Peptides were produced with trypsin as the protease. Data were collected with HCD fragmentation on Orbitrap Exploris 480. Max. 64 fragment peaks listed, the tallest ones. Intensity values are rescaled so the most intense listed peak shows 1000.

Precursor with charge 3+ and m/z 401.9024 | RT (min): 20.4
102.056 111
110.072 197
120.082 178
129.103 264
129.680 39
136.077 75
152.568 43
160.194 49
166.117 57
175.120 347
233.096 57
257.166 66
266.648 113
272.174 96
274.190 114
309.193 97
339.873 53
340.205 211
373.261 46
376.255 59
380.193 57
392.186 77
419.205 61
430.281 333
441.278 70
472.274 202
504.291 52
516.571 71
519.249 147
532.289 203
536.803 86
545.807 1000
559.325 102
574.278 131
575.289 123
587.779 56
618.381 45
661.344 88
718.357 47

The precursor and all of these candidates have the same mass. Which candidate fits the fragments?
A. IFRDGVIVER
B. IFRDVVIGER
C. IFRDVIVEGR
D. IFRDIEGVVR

It is D, IFRDIEGVVR. Matched b and y fragment ions: 5 for A, 5 for B, 5 for C and 9 for D.

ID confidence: 0.99
Ions assigned:
545.807,y9++
175.120,y1+
430.281,y4+
532.289,b4+
472.274,y8++
120.082,immonium F
274.190,y2+
266.648,b4++
102.056,immonium E
559.325,y5+
536.803,y9-H2O++
257.166,y2-NH3+
419.205,internal FRD
373.261,y3+